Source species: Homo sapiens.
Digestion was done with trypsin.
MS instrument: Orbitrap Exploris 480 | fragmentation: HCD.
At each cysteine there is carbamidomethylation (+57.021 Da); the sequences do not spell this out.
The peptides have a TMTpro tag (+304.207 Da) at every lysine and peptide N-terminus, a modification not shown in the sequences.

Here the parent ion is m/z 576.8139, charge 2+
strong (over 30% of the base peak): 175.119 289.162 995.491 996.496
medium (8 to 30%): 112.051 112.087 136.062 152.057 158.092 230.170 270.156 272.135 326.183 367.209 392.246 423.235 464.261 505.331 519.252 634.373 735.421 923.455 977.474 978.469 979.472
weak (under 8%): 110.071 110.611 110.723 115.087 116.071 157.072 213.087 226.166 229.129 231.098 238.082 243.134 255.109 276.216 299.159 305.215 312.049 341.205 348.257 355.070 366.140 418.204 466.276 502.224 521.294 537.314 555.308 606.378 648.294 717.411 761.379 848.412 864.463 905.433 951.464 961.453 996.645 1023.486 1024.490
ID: SLETENR - 0.99
Modifications: only the fixed ones
Molecular formula: C41[13C]7H82N12[15N]2O18
Matched intensity: 34%
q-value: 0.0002
From protein: Keratin, type I cytoskeletal 18 (KRT18, P05783)
Location: 100-106
Organism: Homo sapiens
Neutral mass: 1151.613 Da
Residues whose order the peaks leave open: none
Peak identities:
* 175.12 = y_1
* 289.16 = y_2
* 418.20 = y_3
* 519.25 = y_4
* 648.29 = y_5
* 761.38 = y_6
* 392.25 = b_1
* 505.33 = b_2
* 634.37 = b_3
* 735.42 = b_4
* 864.46 = b_5
* 158.09 = y_1-NH3
* 272.14 = y_2-NH3
* 502.22 = y_4-NH3
* 717.41 = b_4-H2O
* 606.38 = a_3
* 112.09 = imm(R-NH3)
* 305.22 = tag ion